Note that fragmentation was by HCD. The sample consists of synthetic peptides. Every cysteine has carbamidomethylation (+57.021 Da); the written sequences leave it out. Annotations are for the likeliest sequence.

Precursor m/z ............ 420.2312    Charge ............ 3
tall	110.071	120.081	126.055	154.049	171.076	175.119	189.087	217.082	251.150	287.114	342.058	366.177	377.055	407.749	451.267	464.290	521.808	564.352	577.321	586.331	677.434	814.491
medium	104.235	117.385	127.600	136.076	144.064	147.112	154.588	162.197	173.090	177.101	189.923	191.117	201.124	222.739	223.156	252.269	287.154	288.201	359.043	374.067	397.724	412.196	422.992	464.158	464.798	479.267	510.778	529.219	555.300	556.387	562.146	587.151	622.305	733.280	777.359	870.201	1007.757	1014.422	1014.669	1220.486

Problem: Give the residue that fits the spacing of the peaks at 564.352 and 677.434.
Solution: The gap equals 113.082 and corresponds to leucine or isoleucine (L/I), which has a residue mass of 113.084.

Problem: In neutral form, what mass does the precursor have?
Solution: Applying (m/z − 1.00728) × 3 yields 1257.672 Da.

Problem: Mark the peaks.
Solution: y1 = 175.12, y2 = 288.20, y3 = 451.27, y4 = 564.35, y5 = 677.43, y6 = 814.49, y6^2+ = 407.75, y7^2+ = 464.29, y8^2+ = 521.81, y9^2+ = 586.33, b2 = 217.08, y9-H2O^2+ = 577.32, a2 = 189.09, int(IH-CO) = 223.16, int(IH) = 251.15, int(DIH) = 366.18, immonium H = 110.07, immonium Y = 136.08

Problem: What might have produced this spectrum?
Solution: SEDIHIIYIR
Probability: 0.99
Close rivals: none

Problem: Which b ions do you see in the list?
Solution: b2.

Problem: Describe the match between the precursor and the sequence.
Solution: Against the calculated m/z of 420.2312, the error is 0.0 ppm.

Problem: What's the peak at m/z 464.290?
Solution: You are looking at y7^2+ at m/z 464.290, which corresponds to the last 7 residues (IHIIYIR), charge 2+.